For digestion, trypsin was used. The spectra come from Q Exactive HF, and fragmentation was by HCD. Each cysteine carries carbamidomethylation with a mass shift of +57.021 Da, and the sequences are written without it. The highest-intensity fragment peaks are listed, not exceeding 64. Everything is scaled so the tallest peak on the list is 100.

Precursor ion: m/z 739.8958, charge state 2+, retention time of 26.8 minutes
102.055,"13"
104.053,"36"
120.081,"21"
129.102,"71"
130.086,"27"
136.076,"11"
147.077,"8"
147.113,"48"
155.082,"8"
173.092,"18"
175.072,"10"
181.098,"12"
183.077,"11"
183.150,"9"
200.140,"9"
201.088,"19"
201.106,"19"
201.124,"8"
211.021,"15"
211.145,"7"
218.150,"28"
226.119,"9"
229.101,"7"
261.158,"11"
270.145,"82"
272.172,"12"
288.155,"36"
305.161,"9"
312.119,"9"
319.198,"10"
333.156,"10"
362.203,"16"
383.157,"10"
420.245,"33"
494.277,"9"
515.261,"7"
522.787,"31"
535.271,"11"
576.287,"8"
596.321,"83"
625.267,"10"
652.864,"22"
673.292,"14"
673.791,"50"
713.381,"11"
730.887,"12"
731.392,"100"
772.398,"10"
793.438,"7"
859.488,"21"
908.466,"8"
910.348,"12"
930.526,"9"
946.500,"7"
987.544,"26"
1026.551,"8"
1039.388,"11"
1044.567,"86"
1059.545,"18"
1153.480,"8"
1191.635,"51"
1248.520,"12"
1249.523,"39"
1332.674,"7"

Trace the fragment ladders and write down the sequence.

In neutral form, the 2+ precursor at m/z 739.8958 has a mass of 1477.777 Da.

Reading the y ions from the C-terminus, with water plus a proton (19.018) as the start:
y1 147.113: +128.095 = K
y2 218.150: +71.037 = A
y3 319.198: +101.048 = T
y4 420.245: +101.047 = T
y5 535.271: +115.026 = D
y7 731.392: +196.121 = perhaps P + V (order unknown)
y8 859.488: +128.096 = K
y9 930.526: +71.038 = A
y10 987.544: +57.018 = G
y11 1044.567: +57.023 = G
y12 1191.635: +147.068 = F
MH+ - last y ion: 287.15 = perhaps M + R (order unknown)

b ladder from the N-terminus, baseline proton = 1.007:
b2 175.072: +174.065 = a gap consistent with S + S
b3 288.155: +113.083 = L/I
b(n) 1059.545: +771.390 = residues left unassigned
b(n) 1332.674: +273.129 = perhaps C(+57.02) + L/I, or S + W (order unknown)
From the final b ion to the full peptide (MH+, water subtracted): 128.10 = K

So far the sequence reads (174.065 Da)LFGGAK(196.121 Da)DTTAK, with masses in place of the unread parts. Any L could be I.

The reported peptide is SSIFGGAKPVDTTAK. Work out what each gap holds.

The gap of 174.065 is SS, calculated 174.064.
The gap of 196.121 is PV, calculated 196.121.
Total: 1477.778 Da calculated, 1477.777 Da from the precursor.

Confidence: 0.99
Peak assignments: 147.11 [y1 +K], 218.15 [y2 +A], 319.20 [y3 +T], 420.25 [y4 +T], 535.27 [y5 +D], 731.39 [y7 +PV], 859.49 [y8 +K], 930.53 [y9 +A], 987.54 [y10 +G], 494.28 [y10++], 1044.57 [y11 +G], 522.79 [y11++], 1191.64 [y12 +F], 596.32 [y12++], 652.86 [y13++ +I], 175.07 [b2 +SS], 288.16 [b3 +I], 1059.55 [b11], 1332.67 [b14 +TTA], 129.10 [y1-H2O], 130.09 [y1-NH3], 200.14 [y2-H2O], 201.12 [y2-NH3], 713.38 [y7-H2O], 1026.55 [y11-H2O], 270.15 [b3-H2O], 147.08 [a2], 730.89 [p-H2O++], 155.08 [int TA-H2O], 173.09 [int TA], 261.16 [int IF], 333.16 [int FGGA], 120.08 [imm(F)]